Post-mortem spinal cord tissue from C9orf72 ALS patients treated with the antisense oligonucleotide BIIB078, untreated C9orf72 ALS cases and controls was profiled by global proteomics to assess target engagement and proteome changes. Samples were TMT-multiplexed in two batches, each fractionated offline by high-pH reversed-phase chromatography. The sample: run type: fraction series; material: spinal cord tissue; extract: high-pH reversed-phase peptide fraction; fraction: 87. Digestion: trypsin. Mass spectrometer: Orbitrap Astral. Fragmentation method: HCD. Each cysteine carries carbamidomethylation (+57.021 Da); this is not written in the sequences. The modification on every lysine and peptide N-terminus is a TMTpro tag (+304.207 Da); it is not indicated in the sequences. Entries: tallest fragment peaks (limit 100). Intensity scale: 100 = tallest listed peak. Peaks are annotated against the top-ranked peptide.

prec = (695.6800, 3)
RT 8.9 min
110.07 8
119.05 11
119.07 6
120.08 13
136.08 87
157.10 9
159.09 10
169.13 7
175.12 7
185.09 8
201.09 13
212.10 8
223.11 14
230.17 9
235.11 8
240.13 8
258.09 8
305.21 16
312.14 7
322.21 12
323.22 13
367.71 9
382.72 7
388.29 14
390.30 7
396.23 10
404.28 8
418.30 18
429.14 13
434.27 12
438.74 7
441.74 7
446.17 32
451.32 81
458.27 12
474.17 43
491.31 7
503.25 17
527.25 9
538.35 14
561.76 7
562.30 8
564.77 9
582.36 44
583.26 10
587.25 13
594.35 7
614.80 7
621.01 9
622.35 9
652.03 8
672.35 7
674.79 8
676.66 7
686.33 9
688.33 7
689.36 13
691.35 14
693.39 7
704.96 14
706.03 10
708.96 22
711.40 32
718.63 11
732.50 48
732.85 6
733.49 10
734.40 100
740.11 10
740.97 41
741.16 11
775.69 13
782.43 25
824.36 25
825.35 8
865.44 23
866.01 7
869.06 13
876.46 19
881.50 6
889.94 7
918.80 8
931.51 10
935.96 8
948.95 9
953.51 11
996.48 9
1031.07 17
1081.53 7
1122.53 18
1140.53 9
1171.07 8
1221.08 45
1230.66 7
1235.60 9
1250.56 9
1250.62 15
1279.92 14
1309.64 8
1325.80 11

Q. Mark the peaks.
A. 136.08 [immonium Y], 305.21 [tag ion], 382.72 [y4-H2O(2+)], 390.30 [a1], 418.30 [b1], 451.32 [y1], 582.36 [y2], 693.39 [y3-H2O], 711.40 [y3], 734.40 [b4], 782.43 [y4], 825.35 [y12-H2O(2+)], 865.44 [b5], 996.48 [b6], 1122.53 [b8-H2O], 1140.53 [b8]

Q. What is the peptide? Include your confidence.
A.
#1 LSNDMMGSYAEMK: 0.99